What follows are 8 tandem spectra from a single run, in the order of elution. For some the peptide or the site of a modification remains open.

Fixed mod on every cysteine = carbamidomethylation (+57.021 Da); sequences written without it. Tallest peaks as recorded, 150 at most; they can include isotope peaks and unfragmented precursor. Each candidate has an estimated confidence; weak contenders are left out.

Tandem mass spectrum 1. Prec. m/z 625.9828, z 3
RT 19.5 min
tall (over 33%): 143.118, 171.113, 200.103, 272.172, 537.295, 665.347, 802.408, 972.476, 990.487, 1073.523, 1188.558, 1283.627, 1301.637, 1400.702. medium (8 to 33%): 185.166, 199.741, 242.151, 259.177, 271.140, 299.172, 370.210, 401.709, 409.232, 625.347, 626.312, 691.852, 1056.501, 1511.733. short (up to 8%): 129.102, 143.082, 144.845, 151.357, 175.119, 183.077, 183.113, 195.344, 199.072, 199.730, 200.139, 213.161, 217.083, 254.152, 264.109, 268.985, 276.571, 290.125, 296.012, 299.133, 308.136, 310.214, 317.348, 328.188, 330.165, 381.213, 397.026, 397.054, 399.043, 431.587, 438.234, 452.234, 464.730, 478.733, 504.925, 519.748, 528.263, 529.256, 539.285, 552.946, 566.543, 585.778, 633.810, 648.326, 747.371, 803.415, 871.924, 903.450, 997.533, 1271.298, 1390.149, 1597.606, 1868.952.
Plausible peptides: no confident match
Neutral mass: 1874.927 Da

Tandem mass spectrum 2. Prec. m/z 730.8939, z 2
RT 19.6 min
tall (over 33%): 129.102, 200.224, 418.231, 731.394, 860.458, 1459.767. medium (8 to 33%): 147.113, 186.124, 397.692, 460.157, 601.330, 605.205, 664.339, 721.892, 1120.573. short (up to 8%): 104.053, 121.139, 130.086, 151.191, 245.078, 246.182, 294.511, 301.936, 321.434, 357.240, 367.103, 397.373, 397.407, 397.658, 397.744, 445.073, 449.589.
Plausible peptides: no reliable match
Neutral mass: 1459.773 Da

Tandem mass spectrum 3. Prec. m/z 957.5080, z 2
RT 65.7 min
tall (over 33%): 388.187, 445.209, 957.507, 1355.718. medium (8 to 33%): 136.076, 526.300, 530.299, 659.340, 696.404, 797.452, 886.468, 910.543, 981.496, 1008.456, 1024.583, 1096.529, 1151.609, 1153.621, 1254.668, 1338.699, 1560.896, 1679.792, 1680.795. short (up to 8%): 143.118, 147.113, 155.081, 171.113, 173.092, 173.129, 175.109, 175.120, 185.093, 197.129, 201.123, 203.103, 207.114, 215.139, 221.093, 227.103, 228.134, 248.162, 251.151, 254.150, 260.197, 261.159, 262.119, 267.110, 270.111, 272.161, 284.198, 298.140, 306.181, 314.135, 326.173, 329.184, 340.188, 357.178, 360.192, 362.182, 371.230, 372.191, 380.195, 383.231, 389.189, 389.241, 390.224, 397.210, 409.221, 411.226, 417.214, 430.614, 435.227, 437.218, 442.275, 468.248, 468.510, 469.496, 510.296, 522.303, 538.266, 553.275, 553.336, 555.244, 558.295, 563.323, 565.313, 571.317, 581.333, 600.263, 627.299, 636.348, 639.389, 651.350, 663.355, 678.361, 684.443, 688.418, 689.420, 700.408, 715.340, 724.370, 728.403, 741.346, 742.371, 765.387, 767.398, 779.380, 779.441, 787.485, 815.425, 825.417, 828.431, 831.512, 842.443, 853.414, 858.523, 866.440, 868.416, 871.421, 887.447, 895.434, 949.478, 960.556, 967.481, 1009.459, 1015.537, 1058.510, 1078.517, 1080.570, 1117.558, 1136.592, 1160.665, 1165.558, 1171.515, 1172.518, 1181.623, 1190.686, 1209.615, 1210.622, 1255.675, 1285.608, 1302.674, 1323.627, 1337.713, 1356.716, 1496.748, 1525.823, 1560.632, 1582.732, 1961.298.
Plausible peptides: not identified
Neutral mass: 1913.001 Da

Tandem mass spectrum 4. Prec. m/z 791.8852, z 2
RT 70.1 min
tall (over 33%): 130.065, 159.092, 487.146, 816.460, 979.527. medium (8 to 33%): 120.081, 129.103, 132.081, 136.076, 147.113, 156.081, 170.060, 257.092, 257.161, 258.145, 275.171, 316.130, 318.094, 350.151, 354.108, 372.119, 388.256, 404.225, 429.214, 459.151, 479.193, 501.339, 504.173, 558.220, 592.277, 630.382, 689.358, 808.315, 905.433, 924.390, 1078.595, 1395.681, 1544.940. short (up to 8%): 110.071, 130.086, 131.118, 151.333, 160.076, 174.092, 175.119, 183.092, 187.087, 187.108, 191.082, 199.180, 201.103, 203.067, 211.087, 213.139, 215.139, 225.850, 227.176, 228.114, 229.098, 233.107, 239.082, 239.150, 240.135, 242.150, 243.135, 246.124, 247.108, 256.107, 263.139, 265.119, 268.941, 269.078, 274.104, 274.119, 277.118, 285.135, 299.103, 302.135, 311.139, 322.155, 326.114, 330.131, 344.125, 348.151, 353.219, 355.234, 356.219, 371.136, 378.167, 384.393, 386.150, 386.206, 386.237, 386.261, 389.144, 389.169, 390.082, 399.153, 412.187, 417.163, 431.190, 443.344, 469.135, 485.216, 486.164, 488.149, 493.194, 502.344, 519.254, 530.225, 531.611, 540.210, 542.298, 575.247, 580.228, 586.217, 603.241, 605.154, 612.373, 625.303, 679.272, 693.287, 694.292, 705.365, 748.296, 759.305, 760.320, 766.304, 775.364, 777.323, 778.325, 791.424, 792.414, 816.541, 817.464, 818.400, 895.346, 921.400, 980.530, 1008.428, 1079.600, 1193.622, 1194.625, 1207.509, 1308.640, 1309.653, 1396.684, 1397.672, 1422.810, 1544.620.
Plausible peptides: none found
Neutral mass: 1581.756 Da
A peptide near this m/z would explain some peaks: WSDDVYWEILQK, charge 2, m/z 791.39; its peaks: 147.113 (y1); 274.119 (b2); 275.171 (y2); 388.256 (y3); 389.144 (b3); 501.339 (y4); 504.173 (b4); 603.241 (b5); 630.382 (y5); 766.304 (b6); 816.460 (y6); 979.527 (y7); 1078.595 (y8); 1193.622 (y9); 1308.640 (y10); 1395.681 (y11)

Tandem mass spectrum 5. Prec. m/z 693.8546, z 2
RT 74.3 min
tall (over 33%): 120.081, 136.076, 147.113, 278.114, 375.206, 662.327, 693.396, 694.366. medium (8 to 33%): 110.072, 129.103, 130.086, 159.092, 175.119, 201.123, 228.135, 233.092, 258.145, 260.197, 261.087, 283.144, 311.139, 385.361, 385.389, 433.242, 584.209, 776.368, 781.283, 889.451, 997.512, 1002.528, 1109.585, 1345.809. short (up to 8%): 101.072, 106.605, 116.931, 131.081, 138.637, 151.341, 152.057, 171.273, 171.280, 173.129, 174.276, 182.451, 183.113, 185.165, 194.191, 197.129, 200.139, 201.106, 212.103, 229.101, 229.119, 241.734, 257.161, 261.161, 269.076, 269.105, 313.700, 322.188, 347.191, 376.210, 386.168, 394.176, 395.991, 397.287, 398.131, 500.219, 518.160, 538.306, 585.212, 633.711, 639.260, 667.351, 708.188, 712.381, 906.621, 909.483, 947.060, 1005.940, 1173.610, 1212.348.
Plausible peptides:
1. YNLSELEMFLK (high, 85%)
2. other (very low, 15%)
PTMs: none; Formula: C64H99N13O19S; Mass error: +3.3 ppm; Matched intensity: 30%; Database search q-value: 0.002; Neutral mass: 1385.695 Da
Fragment ions: 120.081 (Imm-F); 129.103 (y1-H2O); 130.086 (y1-NH3); 136.076 (Imm-Y); 147.113 (y1); 260.197 (y2); 261.087 (b2-NH3); 278.114 (b2); 538.306 (y4); 667.351 (y5); 909.483 (y7); 1109.585 (y9)

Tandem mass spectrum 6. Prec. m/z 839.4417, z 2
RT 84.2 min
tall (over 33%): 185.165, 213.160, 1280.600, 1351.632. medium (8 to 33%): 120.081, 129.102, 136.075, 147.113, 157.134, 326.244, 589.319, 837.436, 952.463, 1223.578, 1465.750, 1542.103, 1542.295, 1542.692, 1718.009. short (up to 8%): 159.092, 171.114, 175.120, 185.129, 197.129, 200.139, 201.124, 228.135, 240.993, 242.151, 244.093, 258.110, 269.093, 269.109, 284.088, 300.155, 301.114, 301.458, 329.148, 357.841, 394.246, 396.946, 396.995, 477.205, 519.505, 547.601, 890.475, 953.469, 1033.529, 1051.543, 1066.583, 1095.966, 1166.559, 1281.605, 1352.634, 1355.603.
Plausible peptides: unidentified
Neutral mass: 1676.869 Da
A peptide near this m/z would explain some peaks: VIIAGGDVDTFEEAIK, charge 2, m/z 838.94; its peaks: 147.113 (y1); 213.160 (b2); 326.244 (b3); 589.319 (y5); 837.436 (y7); 952.463 (y8); 1166.559 (y10); 1223.578 (y11); 1280.600 (y12); 1351.632 (y13)

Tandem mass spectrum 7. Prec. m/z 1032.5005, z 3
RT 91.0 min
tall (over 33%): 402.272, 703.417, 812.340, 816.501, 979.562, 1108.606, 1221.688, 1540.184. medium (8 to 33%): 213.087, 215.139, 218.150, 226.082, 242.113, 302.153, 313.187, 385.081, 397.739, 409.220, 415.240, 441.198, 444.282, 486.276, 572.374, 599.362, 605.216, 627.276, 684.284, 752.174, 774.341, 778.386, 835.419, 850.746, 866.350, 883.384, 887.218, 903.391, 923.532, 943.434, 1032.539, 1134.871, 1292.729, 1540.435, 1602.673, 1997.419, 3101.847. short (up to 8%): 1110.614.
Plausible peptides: no reliable match
Neutral mass: 3094.480 Da

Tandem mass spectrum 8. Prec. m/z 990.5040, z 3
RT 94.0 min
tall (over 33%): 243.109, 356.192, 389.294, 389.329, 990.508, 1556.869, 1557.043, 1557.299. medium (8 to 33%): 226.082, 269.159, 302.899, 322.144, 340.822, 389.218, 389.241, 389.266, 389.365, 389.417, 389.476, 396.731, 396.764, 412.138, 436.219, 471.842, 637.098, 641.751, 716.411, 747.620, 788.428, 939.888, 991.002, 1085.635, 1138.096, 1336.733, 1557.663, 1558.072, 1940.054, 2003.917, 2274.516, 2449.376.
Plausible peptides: unassigned
Neutral mass: 2968.490 Da

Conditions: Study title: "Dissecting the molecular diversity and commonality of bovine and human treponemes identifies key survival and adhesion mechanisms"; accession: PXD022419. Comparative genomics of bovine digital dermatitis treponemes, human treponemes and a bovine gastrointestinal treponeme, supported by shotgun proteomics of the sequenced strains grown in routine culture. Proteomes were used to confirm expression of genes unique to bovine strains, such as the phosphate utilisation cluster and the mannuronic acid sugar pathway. The sample: organism: Treponema phagedenis; material: cell pellet. The proteins had been digested by trypsin. Data acquired on Q Exactive.